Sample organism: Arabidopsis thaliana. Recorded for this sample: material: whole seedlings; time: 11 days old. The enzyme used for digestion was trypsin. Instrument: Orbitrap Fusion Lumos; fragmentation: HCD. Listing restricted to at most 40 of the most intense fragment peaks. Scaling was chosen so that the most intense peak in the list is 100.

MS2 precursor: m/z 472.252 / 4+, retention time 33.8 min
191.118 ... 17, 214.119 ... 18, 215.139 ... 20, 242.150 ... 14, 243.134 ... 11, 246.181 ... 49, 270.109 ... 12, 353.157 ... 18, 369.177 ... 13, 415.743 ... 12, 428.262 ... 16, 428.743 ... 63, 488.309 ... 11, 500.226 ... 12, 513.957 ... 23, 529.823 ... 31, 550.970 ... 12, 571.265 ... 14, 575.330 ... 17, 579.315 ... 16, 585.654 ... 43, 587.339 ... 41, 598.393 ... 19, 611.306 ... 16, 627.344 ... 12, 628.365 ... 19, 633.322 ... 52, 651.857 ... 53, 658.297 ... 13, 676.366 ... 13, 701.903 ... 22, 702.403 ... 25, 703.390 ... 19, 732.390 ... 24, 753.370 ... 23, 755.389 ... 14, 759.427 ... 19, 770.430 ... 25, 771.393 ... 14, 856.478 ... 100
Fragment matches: int LE-CO 215.139; int LE 243.134; y(2) 246.181; int PGD 270.109; int SQH 353.157; int PGDV 369.177; y(8)²⁺ 428.743; y(4) 488.309; int SQHF 500.226; y(14)³⁺ 513.957; y(16)³⁺ 585.654; int PGDVLE 611.306; y(12)²⁺ 628.365; y(13)²⁺ 701.903; y(6) 702.403; y(7) 759.427; y(14)²⁺ 770.430; y(8) 856.478
First choice: MSQHFASLKPGDVLEVK
Match probability: 99%
PTMs: none
Formula: C84H136N22O25S
Matched intensity: 52%
Cleavages seen: 9 of 16
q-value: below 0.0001
Protein: NADH-cytochrome b5 reductase-like protein (CBR2, P83291)
Position in protein: 159-175
Neutral mass: 1884.979 Da